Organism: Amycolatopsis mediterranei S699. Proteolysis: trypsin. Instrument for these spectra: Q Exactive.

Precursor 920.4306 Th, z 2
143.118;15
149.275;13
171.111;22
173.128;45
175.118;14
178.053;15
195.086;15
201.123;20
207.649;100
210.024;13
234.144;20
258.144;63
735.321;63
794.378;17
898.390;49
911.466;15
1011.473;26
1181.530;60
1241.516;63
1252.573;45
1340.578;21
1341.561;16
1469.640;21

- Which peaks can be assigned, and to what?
  - y1, 175.12
- y7, 735.32
- y8, 898.39
- y9, 1011.47
- y11, 1241.52
- y12, 1340.58
- y13, 1469.64
- b2, 201.12
- b3, 258.14
- a2, 173.13
- LG-CO internal, 143.12
- LG internal, 171.11

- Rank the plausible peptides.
  - SLGLEVDDLYGETASDR 0.99

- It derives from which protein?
  Protein translocase subunit SecA (secA, A0A9R0NSB5), residues 279 to 295.